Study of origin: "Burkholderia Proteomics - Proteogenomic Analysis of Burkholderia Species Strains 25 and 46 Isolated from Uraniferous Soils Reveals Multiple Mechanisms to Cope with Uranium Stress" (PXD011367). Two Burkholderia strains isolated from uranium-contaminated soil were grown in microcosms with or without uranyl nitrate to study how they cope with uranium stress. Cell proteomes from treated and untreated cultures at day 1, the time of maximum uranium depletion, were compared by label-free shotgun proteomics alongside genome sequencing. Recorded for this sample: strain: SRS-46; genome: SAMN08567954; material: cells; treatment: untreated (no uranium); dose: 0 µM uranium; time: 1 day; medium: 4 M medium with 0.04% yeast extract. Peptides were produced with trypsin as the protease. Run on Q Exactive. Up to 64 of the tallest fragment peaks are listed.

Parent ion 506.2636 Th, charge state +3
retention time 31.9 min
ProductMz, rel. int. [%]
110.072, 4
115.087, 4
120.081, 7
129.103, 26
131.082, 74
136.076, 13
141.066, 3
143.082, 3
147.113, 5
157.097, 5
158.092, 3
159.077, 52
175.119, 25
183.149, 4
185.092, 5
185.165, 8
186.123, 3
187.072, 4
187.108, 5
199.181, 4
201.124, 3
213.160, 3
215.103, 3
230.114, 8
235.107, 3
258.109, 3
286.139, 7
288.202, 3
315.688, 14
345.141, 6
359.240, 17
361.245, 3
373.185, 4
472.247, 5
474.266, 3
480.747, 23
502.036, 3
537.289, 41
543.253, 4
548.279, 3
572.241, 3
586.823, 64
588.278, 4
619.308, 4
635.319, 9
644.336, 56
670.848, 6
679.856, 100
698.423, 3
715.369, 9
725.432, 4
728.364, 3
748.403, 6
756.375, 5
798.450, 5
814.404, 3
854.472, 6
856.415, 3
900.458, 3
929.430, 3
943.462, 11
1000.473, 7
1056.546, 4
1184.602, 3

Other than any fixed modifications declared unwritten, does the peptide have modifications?
No, none to report.

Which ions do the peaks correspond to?
y1 +R at 175.119; y2 +L at 288.202; y3 +A at 359.240; y4 +D at 474.266; y5^2+ +R at 315.688; y8^2+ +SQD at 480.747; y9^2+ +L at 537.289; y10^2+ +V at 586.823; y12^2+ +AD at 679.856; y13^2+ +A at 715.369; b2 +SA at 159.077; b3 +A at 230.114; b4 +D at 345.141; y1-NH3 at 158.092; y6-NH3 at 728.364; y8-NH3 at 943.462; y9-NH3 at 1056.546; y12-H2O^2+ at 670.848; b2-H2O at 141.066; a2 at 131.082; internal AA-CO at 115.087; internal AA at 143.082; internal VL-CO at 185.165; internal AD at 187.072; internal DV-CO at 187.108; internal LS at 201.124; internal VL at 213.160; internal DV at 215.103; internal AAD at 258.109; internal ADV at 286.139

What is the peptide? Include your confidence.
SAADVLSQDRDALR - 98%

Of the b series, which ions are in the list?
b2, b3 and b4.